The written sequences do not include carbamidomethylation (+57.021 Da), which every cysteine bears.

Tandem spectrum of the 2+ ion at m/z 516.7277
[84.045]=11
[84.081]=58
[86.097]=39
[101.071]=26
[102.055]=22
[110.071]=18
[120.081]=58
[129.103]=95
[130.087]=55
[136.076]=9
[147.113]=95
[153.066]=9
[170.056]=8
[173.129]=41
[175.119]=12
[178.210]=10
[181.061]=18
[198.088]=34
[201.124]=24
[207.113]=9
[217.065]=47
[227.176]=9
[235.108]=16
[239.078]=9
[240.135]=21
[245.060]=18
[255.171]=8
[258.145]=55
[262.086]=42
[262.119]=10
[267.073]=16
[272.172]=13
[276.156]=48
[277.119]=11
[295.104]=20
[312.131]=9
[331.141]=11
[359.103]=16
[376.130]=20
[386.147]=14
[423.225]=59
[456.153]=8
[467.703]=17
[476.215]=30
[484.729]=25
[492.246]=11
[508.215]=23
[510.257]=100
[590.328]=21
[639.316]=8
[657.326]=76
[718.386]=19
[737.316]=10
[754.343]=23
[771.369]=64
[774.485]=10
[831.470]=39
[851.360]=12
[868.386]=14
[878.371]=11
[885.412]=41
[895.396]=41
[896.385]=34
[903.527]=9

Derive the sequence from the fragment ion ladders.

With m/z 516.7277 and charge 2+, the precursor has a neutral mass of 1031.441 Da.

y-ion series, C-terminus onward, starting at 19.018 (water plus a proton):
y1 147.113: +128.095 = K
y2 276.156: +129.043 = E
y3 423.225: +147.069 = F
y4 510.257: +87.032 = S
y5 657.326: +147.069 = F
y6 771.369: +114.043 = N
y7 885.412: +114.043 = N
Delta mass, final y ion to intact peptide (MH+): 147.04 = M(+15.99)

Reading from the N-terminal end, the b series starts at a proton (1.007):
b2 262.086: +261.079 = perhaps C(+57.02) + T, or M(+15.99) + N (order unknown)
b3 376.130: +114.044 = N

Peptide: M[+15.9949]NNFSFEK | calculated mass: 1031.438 Da.

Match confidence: 99%
Annotated peaks: 84.045 -> Imm-E-H2O; 84.081 -> Imm-K-NH3; 102.055 -> Imm-E; 120.081 -> Imm-F; 129.103 -> y1-H2O; 130.087 -> y1-NH3; 147.113 -> y1; 198.088 -> b2-CH4SO; 207.113 -> int. FS-CO; 235.108 -> int. FS; 245.060 -> b2-NH3; 258.145 -> y2-H2O; 262.086 -> b2; 262.119 -> int. NF; 276.156 -> y2; 277.119 -> int. FE; 312.131 -> b3-CH4SO; 359.103 -> b3-NH3; 376.130 -> b3; 423.225 -> y3; 484.729 -> parent-CH4SO(2+); 492.246 -> y4-H2O; 508.215 -> parent-NH3(2+); 510.257 -> y4; 639.316 -> y5-H2O; 657.326 -> y5; 754.343 -> y6-NH3; 771.369 -> y6; 868.386 -> y7-NH3; 885.412 -> y7